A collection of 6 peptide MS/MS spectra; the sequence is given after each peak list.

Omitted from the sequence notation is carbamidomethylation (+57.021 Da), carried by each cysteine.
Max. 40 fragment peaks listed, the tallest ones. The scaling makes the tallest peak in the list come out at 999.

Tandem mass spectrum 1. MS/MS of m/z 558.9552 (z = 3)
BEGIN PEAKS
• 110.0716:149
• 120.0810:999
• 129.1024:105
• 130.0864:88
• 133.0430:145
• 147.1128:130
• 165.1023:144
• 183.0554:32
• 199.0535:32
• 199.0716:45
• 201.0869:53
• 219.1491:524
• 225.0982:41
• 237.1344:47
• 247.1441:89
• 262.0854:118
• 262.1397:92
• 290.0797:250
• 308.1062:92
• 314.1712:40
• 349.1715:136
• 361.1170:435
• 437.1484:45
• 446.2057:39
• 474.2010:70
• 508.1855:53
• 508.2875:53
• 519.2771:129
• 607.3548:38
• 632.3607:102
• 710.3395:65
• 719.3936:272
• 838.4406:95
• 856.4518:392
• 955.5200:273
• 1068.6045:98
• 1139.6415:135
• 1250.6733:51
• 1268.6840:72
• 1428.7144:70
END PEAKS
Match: VFCEAIVHSLGLSDK - 99%
Modifications: only the fixed ones
Precursor error: -0.5 ppm
Residues whose order the peaks leave open: V1-F2, G11-L12
Peaks accounted for:
- imm(F), 120.0810
- a2, 219.1491
- int(CEA), 361.1170
- y8, 856.4518
- y9, 955.5200
- y7, 719.3936
- int(CE), 290.0797
- imm(H), 110.0716
- imm(C(cam)), 133.0430
- y3, 349.1715
- y11, 1139.6415
- y1, 147.1128
- y5, 519.2771
- int(CE-CO), 262.0854
- y1-H2O, 129.1024
- y6, 632.3607
- y10, 1068.6045
- y8-H2O, 838.4406
- int(FC), 308.1062
- y2, 262.1397
- b2, 247.1441
- y1-NH3, 130.0864
- y12, 1268.6840
- y13, 1428.7144
- int(CEAI), 474.2010
- int(EA), 201.0869
- int(FCEA), 508.1855
- y12-H2O, 1250.6733
- int(VH), 237.1344
- int(FCE), 437.1484
- int(HS), 225.0982
- int(EAI), 314.1712

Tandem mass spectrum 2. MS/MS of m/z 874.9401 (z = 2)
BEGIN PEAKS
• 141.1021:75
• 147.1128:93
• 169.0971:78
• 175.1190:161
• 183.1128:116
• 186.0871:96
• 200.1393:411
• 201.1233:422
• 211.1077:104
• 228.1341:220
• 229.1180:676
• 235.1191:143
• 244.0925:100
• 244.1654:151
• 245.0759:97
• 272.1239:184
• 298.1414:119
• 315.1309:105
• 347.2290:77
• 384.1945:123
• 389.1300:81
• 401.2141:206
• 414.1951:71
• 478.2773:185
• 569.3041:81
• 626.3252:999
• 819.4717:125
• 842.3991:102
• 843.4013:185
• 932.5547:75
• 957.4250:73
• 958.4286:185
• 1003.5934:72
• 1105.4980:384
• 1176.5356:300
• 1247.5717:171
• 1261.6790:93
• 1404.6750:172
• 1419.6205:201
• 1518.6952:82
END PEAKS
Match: GSDEVEEAILVEPHPK - 90%
Modifications: none
Precursor error: +1.6 ppm
Residues whose order the peaks leave open: G1-E4, L10-E12, P13-H14
Peaks accounted for:
- y4, 478.2773
- y2, 244.1654
- y7, 819.4717
- y1, 147.1128
- y11, 1261.6790
- b4, 389.1300
- y8, 932.5547
- y9, 1003.5934

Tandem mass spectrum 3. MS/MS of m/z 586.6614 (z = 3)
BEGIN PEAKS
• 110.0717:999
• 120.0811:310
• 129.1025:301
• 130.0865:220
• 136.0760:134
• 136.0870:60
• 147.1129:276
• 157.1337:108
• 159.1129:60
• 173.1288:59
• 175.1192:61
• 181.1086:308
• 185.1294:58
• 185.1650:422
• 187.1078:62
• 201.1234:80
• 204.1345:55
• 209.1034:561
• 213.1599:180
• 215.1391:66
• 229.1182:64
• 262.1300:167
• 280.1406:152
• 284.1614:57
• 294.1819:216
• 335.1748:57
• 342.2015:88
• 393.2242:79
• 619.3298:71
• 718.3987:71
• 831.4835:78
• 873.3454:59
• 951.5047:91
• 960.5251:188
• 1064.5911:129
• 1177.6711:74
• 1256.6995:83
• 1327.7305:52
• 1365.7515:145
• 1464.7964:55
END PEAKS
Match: HAAISTLLQRPFEFK - 99%
Modifications: none
Precursor error: -0.0 ppm
Residues whose order the peaks leave open: H1-A2, S5-T6, Q9-E13
Peaks accounted for:
- imm(H), 110.0717
- b2, 209.1034
- imm(F), 120.0811
- a2, 181.1086
- y1-H2O, 129.1025
- y1, 147.1129
- y1-NH3, 130.0865
- y2, 294.1819
- b3-H2O, 262.1300
- b3, 280.1406
- y11, 1365.7515
- y8, 1064.5911
- int(AI-CO), 157.1337
- y7, 951.5047
- int(IS), 201.1234
- b4, 393.2242
- y9, 1177.6711
- int(TL), 215.1391
- int(IS-CO), 173.1288
- int(AI), 185.1294
- b13, 1464.7964

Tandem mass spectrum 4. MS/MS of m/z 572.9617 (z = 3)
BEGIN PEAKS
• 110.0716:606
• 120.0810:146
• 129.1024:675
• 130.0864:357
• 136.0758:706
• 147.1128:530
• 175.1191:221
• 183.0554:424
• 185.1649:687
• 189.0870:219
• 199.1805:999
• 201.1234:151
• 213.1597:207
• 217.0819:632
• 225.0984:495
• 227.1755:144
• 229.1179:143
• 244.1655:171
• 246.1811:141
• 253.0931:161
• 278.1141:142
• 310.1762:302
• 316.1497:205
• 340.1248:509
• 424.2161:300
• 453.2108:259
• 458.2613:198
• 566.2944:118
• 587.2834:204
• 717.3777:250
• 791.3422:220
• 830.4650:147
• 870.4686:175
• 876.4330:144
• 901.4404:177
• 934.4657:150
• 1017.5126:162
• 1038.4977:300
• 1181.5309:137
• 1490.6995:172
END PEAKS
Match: LISHDIHSNIYNYK - 99%
Modifications: none
Precursor error: +0.1 ppm
Residues whose order the peaks leave open: S3-D5, S8-N9
Peaks accounted for:
- a2, 199.1805
- imm(Y), 136.0758
- y1-H2O, 129.1024
- imm(H), 110.0716
- y1, 147.1128
- int(SHD), 340.1248
- int(SH), 225.0984
- y1-NH3, 130.0864
- y2, 310.1762
- y8, 1038.4977
- y3, 424.2161
- int(ISHD), 453.2108
- y4, 587.2834
- y7, 901.4404
- y12, 1490.6995
- b9, 1017.5126
- int(HD), 253.0931
- int(IS), 201.1234
- b2, 227.1755
- int(DI), 229.1179
- int(YN), 278.1141
- b5, 566.2944

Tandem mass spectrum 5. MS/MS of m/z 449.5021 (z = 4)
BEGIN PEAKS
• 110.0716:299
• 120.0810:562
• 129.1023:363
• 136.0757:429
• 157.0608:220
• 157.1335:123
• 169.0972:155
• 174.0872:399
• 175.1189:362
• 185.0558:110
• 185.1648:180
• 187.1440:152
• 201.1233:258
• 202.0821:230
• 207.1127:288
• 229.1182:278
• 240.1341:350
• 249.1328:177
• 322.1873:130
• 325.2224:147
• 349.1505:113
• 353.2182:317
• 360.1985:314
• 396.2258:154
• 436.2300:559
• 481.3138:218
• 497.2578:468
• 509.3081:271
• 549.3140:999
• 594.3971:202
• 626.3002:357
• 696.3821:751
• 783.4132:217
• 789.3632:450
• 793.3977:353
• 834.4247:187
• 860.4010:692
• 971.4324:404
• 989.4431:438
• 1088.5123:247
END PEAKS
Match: IKPAALIVEAYEHGQR - 99%
Modifications: none
Precursor error: +0.3 ppm
Organism: Spodoptera frugiperda
Residues whose order the peaks leave open: I1-A5, G14-Q15
Peaks accounted for:
- y7, 860.4010
- y4, 497.2578
- y6, 789.3632
- y8, 989.4431
- imm(Y), 136.0757
- y8-H2O, 971.4324
- y1, 175.1189
- y5, 626.3002
- int(PAA), 240.1341
- int(PAAL), 353.2182
- y3, 360.1985
- imm(H), 110.0716
- y9, 1088.5123
- b5, 481.3138
- b6, 594.3971
- y4++, 249.1328

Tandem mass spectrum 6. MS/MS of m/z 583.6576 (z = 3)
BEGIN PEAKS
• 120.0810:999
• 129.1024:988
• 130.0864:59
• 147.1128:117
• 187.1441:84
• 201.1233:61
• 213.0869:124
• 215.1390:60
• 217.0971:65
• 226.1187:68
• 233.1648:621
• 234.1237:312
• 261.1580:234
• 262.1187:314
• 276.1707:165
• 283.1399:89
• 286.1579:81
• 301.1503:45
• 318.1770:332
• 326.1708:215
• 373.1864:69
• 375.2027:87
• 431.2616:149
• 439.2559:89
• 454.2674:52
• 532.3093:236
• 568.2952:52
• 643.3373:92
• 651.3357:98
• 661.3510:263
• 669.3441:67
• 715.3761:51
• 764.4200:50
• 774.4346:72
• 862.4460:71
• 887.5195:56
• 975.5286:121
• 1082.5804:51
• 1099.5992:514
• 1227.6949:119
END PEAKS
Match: LFNFKPDLIETIGNK - 99%
Modifications: none
Precursor error: +0.1 ppm
Organism: Spodoptera frugiperda
Residues whose order the peaks leave open: L1-F2, P6-D7, G13-N14
Peaks accounted for:
- imm(F), 120.0810
- y1-H2O, 129.1024
- a2, 233.1648
- y10, 1099.5992
- y3, 318.1770
- int(FN), 262.1187
- int(FN-CO), 234.1237
- y6, 661.3510
- y5, 532.3093
- b2, 261.1580
- int(PDL), 326.1708
- int(FK), 276.1707
- y4, 431.2616
- int(PD), 213.0869
- b8, 975.5286
- y11, 1227.6949
- y1, 147.1128
- b11-NH3++, 651.3357
- y6-H2O, 643.3373
- int(PDLI), 439.2559
- b3, 375.2027
- int(TI-CO), 187.1441
- y7, 774.4346
- b7, 862.4460
- int(PDLIET), 669.3441
- int(TI), 215.1390
- y1-NH3, 130.0864
- y8, 887.5195
- int(KPDL), 454.2674
- int(PDLIE), 568.2952
- y10-NH3, 1082.5804
- y3-NH3, 301.1503

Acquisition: The study's record names Spodoptera frugiperda and Trichoplusia ni. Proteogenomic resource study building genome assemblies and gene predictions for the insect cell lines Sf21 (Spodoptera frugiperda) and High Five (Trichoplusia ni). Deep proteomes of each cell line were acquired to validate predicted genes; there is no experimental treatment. Cleaved with trypsin. Where isotope peaks gave a fragment's charge, it was converted to its singly charged m/z.